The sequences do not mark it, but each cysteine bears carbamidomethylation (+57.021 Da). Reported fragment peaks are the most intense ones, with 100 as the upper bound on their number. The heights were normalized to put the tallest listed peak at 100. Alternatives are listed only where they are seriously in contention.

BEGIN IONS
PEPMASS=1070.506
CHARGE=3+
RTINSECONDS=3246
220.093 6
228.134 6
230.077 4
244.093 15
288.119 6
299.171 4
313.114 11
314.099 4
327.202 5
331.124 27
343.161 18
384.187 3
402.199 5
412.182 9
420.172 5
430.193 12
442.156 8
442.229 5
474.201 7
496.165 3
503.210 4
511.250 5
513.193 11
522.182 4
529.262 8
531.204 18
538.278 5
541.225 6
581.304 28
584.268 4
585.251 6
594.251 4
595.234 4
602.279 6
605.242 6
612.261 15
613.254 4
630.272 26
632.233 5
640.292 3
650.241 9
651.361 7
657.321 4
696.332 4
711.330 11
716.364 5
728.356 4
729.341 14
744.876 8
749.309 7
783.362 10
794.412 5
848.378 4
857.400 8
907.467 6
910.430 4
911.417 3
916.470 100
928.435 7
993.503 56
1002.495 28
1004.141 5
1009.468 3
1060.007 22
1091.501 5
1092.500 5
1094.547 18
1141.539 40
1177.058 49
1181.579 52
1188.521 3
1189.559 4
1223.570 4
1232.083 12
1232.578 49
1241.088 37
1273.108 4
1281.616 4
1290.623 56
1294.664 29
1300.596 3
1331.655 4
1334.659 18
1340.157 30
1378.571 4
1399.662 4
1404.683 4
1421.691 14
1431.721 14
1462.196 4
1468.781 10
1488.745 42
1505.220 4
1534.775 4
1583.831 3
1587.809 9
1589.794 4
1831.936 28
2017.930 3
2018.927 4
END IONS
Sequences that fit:
#1 AESN[Deamidated]QVVQAYN[Deamidated]GDPFVGHLSTPISDSAFTR (prob. 0.60)
#2 AESNQ[Deamidated]VVQAYN[Deamidated]GDPFVGHLSTPISDSAFTR (prob. 0.40)
Protein: Photosystem I reaction center subunit XI (psaL, P37277)
Protein positions: 2-31
Species: Synechocystis sp.
Ions assigned (top candidate): y5 581.304; y6 696.332; y7 783.362; y9 993.503; y10 1094.547; y11 1181.579; y12 1294.664; y13 1431.721; y13^2 716.364; y14 1488.745; y14^2 744.876; y15 1587.809; y15^2 794.412; y17 1831.936; y17^2 916.470; y19^2 1002.495; y20^2 1060.007; y21^2 1141.539; y22^2 1177.058; y23^2 1241.088; y24^2 1290.623; y25^2 1340.157; y28^2 1505.220; b3 288.119; b5 531.204; b6 630.272; b7 729.341; b8 857.400; b9 928.435; b10 1091.501; b13 1378.571; y17-H2O^2 907.467; y23-H2O^2 1232.083; y23-NH3^2 1232.578; y24-H2O^2 1281.616; b5-H2O 513.193; b6-H2O 612.261; b7-H2O 711.330; b9-H2O 910.430; b9-NH3 911.417; b11-H2O 1188.521; a5 503.210; a6 602.279; int QV 228.134; int N[Deamidated]Q 244.093; int VQA 299.171; int SN[Deamidated]Q-H2O 313.114; int QVV 327.202; int SN[Deamidated]Q 331.124; int N[Deamidated]QV 343.161; int SN[Deamidated]QV 430.193; int N[Deamidated]QVV 442.229; int PFVGH 538.278; int PFVGHL 651.361; b10+i 1092.500

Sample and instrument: The biological source of the sample is Synechocystis sp. PCC 6803 substr. GT-I. Experimental condition: strain: PCC 6803 substrain GT-I; material: cells; medium: BG-11; setting: turbidostat photobioreactor, artificial day-night light regime, 7% CO2. The sample was digested using trypsin. Fragmentation by HCD; spectra measured on Q Exactive HF.